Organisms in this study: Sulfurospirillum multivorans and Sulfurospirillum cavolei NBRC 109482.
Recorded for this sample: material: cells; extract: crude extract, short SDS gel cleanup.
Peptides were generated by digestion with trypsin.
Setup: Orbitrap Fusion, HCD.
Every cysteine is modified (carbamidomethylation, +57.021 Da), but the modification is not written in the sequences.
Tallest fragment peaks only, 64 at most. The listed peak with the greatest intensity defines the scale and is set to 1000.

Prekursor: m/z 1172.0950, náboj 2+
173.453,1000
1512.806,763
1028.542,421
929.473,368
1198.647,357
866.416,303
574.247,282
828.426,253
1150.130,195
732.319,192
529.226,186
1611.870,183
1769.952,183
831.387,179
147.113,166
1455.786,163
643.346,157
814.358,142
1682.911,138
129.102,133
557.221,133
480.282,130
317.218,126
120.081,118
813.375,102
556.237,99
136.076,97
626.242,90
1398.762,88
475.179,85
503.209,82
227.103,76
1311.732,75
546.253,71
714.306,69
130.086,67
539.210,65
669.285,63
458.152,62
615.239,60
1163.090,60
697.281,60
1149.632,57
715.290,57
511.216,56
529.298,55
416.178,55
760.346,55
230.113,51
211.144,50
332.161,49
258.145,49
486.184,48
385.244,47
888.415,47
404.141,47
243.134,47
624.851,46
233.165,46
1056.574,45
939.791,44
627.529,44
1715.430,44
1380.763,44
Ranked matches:
1. ASSDNVSAVGGSLGIVTGQYYGLK | confident
Modifications: none
From protein: Porin (SMUL_3013, A0AA86DZD5)
Measured neutral mass: 2342.175 Da
Fragment ions: 147.113: y1, 317.218: y3, 480.282: y4, 643.346: y5, 828.426: y7, 929.473: y8, 1028.542: y9, 1198.647: y11, 1311.732: y12, 1398.762: y13, 1455.786: y14, 1512.806: y15, 1611.870: y16, 1682.911: y17, 1769.952: y18, 475.179: b5, 574.247: b6, 732.319: b8, 831.387: b9, 888.415: b10, 129.102: y1-H2O, 130.086: y1-NH3, 1380.763: y13-H2O, 458.152: b5-NH3, 556.237: b6-H2O, 557.221: b6-NH3, 714.306: b8-H2O, 715.290: b8-NH3, 813.375: b9-H2O, 814.358: b9-NH3, 546.253: a6, 1163.090: prec-H2O++, 258.145: int(VSA), 404.141: int(SSDN), 416.178: int(SDNV), 136.076: Y immonium